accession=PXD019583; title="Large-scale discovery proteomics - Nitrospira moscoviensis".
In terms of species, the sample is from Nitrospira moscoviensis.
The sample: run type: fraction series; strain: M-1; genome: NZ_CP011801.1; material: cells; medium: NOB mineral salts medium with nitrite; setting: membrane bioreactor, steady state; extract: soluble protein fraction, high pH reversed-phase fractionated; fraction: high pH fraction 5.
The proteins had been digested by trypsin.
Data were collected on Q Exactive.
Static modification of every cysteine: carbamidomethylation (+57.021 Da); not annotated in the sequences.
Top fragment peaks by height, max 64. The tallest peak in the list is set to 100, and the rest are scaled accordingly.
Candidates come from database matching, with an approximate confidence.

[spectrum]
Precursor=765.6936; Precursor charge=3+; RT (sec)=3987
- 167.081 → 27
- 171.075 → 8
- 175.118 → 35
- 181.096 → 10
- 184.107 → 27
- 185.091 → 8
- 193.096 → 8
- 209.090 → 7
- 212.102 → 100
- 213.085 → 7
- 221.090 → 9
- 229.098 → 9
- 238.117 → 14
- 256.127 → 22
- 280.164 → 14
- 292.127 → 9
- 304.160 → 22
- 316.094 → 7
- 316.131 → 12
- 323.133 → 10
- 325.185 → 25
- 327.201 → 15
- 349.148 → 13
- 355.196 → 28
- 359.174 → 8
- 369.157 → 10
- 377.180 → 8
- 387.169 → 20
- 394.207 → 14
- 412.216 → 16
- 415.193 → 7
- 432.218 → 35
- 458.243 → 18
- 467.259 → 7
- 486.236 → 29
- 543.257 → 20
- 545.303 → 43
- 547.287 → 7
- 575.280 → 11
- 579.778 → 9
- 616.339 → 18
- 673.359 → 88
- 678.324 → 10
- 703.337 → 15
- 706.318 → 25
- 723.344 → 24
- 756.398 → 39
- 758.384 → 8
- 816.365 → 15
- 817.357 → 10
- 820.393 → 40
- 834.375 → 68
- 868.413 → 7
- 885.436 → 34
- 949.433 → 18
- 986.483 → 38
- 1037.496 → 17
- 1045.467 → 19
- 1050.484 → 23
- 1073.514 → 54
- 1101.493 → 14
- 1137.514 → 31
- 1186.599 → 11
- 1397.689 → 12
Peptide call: MPSAVGYQPNLSTEM[Oxidation]GALQER
Confidence: 0.99
PTMs: oxidation on M15
Chemical formula: C96H155N27O34S2
Precursor error: -3.5 ppm
Matched intensity: 85%
Cleavages seen: 18 of 20
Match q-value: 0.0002
Precursor neutral mass: 2294.059 Da
Residues whose order the peaks leave open: M1-P2, P9-N10
Fragment annotation: 175.118 is y(1), 304.160 is y(2), 432.218 is y(3), 545.303 is y(4), 616.339 is y(5), 673.359 is y(6), 820.393 is y(7), 949.433 is y(8), 1050.484 is y(9), 1137.514 is y(10), 229.098 is b(2), 316.131 is b(3), 387.169 is b(4), 486.236 is b(5), 543.257 is b(6), 706.318 is b(7), 834.375 is b(8), 1045.467 is b(10), 415.193 is y(3)-17, 756.398 is y(7)-64, 885.436 is y(8)-64, 986.483 is y(9)-64, 1186.599 is y(11)-64, 1397.689 is y(13)-64, 1073.514 is y(20)-18^2, 369.157 is b(4)-18, 816.365 is b(8)-18, 817.357 is b(8)-17, 359.174 is a(4), 458.243 is a(5), 678.324 is a(7), 167.081 is PS-18 internal, 184.107 is PN-28 internal, 185.091 is PS internal, 193.096 is GY-28 internal, 212.102 is PN internal, 221.090 is GY internal, 238.117 is PSA-18 internal, 256.127 is PSA internal, 292.127 is YQ internal, 325.185 is PNL internal, 349.148 is GYQ internal, 355.196 is PSAV internal, 412.216 is PNLS internal, 575.280 is PSAVGY internal